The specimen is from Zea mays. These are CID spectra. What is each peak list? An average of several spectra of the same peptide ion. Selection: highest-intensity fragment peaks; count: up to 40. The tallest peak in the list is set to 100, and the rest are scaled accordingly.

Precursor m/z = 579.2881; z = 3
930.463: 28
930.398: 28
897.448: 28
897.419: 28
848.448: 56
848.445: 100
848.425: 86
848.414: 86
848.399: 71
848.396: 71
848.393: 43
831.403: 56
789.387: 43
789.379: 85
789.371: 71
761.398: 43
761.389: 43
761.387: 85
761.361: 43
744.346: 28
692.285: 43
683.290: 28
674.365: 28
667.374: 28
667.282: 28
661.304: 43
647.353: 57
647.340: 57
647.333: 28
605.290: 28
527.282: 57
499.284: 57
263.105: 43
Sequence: IQDGIFDVSNESNGIK
Conf.: fairly confident, 90%
Modifications: none | Chemical formula: C74H118N20O28
Ions assigned: 499.284 a5 | 527.282 b5 | 605.290 y11^2+ | 647.333 y6 | 674.365 b6 | 744.346 y7-17 | 761.387 y7 | 789.379 b7 | 848.414 y8 | 930.463 y9-17